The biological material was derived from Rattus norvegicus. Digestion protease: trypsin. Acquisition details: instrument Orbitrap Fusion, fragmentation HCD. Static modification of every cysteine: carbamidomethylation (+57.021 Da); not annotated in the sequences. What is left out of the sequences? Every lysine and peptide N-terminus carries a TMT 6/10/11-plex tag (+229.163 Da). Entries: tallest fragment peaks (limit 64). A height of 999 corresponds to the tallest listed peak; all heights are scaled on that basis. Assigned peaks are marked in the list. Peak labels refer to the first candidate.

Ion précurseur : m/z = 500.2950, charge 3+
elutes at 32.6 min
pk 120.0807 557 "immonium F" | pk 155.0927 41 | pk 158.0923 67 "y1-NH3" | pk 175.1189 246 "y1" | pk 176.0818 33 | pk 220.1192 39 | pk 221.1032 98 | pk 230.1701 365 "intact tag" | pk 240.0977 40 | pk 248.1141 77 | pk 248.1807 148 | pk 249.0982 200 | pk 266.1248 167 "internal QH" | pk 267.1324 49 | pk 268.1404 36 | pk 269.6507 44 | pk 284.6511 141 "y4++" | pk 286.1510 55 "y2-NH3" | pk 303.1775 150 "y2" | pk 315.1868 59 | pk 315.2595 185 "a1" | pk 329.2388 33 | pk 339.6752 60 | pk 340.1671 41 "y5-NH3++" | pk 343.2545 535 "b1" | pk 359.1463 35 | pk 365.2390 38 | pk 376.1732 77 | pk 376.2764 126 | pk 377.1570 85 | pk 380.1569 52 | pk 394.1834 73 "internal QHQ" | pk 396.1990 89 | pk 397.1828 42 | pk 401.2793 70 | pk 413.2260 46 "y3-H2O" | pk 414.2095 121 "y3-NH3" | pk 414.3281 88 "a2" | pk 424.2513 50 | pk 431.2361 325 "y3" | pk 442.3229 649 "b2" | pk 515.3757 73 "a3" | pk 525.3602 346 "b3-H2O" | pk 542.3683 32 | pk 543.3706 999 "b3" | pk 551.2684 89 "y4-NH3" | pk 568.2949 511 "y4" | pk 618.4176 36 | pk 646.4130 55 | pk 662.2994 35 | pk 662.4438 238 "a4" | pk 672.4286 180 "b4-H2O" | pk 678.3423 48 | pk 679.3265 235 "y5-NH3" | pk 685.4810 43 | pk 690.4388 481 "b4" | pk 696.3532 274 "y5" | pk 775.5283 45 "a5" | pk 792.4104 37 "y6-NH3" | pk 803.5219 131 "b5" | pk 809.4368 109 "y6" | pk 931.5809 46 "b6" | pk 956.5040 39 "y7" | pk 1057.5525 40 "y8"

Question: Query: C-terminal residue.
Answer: R, arginine.

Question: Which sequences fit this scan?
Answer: LVTFLQHQQR 99%

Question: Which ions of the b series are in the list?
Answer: b1, b2, b3, b4, b5 and b6.

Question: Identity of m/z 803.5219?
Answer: Identity of m/z 803.5219: b5 - the first 5 residues (LVTFL), charge 1+.

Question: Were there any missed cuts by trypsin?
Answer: It has none.

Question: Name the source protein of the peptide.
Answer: 1-phosphatidylinositol 4,5-bisphosphate phosphodiesterase delta-1 (Plcd1, P10688), residues 233 to 242.